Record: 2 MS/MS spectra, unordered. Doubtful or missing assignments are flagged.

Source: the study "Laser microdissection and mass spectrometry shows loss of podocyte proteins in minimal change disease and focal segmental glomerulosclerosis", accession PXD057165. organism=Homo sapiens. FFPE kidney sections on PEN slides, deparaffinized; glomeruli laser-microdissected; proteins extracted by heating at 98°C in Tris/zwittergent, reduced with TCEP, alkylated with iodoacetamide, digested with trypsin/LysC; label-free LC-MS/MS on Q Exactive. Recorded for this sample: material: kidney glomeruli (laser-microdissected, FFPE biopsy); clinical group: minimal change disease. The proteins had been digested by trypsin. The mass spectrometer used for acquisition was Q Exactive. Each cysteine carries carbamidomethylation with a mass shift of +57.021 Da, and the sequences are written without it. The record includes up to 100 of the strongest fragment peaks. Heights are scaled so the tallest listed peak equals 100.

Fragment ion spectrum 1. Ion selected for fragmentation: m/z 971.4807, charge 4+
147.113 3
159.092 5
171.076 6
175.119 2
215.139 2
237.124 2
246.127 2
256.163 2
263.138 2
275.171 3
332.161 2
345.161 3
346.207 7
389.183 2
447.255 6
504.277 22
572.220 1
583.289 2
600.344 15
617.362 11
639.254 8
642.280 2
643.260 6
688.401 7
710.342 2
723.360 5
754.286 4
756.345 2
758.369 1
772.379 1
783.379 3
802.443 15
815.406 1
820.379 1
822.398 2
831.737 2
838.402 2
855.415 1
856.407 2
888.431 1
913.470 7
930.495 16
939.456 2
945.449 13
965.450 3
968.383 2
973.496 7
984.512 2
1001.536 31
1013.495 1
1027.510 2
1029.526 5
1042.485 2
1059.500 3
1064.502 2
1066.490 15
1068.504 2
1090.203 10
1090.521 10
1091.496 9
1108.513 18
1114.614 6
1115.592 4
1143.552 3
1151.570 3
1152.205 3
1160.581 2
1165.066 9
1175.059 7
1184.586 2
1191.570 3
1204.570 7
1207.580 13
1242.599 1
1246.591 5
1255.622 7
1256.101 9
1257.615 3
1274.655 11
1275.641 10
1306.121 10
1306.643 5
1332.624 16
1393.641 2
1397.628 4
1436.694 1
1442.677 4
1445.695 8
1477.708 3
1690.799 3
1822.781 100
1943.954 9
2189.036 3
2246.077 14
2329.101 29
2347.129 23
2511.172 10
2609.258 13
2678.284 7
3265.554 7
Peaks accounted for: 1001.536 -> y10+; 2329.101 -> b23-H2O+; 2347.129 -> b23+; 504.277 -> y5+; 930.495 -> y9+; 1332.624 -> b12+; 802.443 -> y8+; 600.344 -> y6-NH3+; 2246.077 -> b22+; 2609.258 -> b25+; 1274.655 -> y12+; 617.362 -> y6+; 1165.066 -> b23-H2O++; 1091.496 -> b10+; 1445.695 -> b13+; 346.207 -> y3+; 1204.570 -> b11+; 688.401 -> y7+; 913.470 -> y9-NH3+; 1114.614 -> y11+; 447.255 -> y4+; 723.360 -> b13++; 1246.591 -> b24-H2O++; 1257.615 -> y12-NH3+; 275.171 -> y2+; 147.113 -> y1+; 1059.500 -> b20++; 345.161 -> internal CLA; 2189.036 -> b21+; 1690.799 -> b16+; 237.124 -> a2+; 263.138 -> internal YV; 984.512 -> y10-NH3+; 758.369 -> b14-NH3++
Possible peptides: {"TYGLM[Oxidation]DSHAVLQISSAKPSDAGTYVCLAQNALGTAQK": "confident, 99%"}
PTMs: oxidation on M5
Theoretical neutral mass: 3881.8928 Da
Mass error: +0.2 ppm
Intensity explained: 45%

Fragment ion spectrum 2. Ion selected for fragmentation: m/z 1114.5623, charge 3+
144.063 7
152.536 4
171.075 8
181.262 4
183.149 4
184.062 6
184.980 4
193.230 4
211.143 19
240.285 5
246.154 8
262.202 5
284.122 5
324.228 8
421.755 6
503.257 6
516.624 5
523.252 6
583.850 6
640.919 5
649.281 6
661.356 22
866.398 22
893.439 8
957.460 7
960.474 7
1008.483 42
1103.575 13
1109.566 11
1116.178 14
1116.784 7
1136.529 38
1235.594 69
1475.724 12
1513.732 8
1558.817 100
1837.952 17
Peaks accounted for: 1558.817 -> y13+; 1235.594 -> y10+; 1008.483 -> y8+; 1136.529 -> y9+; 211.143 -> internal PL; 246.154 -> y2+; 893.439 -> y7+; 324.228 -> internal LPL; 503.257 -> y4+; 183.149 -> internal PL-CO
Possible peptides: {"SSSSELLLTGPGAEEDPLPLIVQDQYVQEAR": "tentative, 60%", "something else": "tentative, 40%"}